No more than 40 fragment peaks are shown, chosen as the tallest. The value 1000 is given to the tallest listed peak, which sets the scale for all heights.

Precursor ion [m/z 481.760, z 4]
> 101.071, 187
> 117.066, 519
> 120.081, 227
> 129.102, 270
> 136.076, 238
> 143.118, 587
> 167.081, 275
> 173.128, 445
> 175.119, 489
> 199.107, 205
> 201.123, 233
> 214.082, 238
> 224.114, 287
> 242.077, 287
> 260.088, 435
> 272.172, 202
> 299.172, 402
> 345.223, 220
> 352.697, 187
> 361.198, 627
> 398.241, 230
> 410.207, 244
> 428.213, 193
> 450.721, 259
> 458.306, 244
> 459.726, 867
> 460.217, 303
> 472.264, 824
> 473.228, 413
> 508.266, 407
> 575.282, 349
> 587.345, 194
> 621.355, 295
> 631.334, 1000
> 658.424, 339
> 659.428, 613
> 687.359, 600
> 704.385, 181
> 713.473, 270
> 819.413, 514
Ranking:
1) [Carbamidomethyl]-IQVTPESLQFHFHRK 25%
Matched peaks:
> 101.071, 187 (imm. Q)
> 117.066, 519 (unassigned)
> 120.081, 227 (imm. F)
> 129.102, 270 (y1-H2O)
> 136.076, 238 (unassigned)
> 143.118, 587 (a1)
> 167.081, 275 (unassigned)
> 173.128, 445 (unassigned)
> 175.119, 489 (unassigned)
> 199.107, 205 (unassigned)
> 201.123, 233 (unassigned)
> 214.082, 238 (unassigned)
> 224.114, 287 (unassigned)
> 242.077, 287 (unassigned)
> 260.088, 435 (unassigned)
> 272.172, 202 (unassigned)
> 299.172, 402 (b2)
> 345.223, 220 (unassigned)
> 352.697, 187 (unassigned)
> 361.198, 627 (unassigned)
> 398.241, 230 (b3)
> 410.207, 244 (unassigned)
> 428.213, 193 (unassigned)
> 450.721, 259 (unassigned)
> 458.306, 244 (unassigned)
> 459.726, 867 (unassigned)
> 460.217, 303 (unassigned)
> 472.264, 824 (unassigned)
> 473.228, 413 (unassigned)
> 508.266, 407 (unassigned)
> 575.282, 349 (unassigned)
> 587.345, 194 (y4)
> 621.355, 295 (unassigned)
> 631.334, 1000 (unassigned)
> 658.424, 339 (unassigned)
> 659.428, 613 (unassigned)
> 687.359, 600 (unassigned)
> 704.385, 181 (unassigned)
> 713.473, 270 (unassigned)
> 819.413, 514 (unassigned)

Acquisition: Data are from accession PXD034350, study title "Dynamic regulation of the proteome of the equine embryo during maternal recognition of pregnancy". The origin of the sample is Equus caballus. Digestion was done with trypsin. MS instrument: Q Exactive HF | fragmentation: HCD.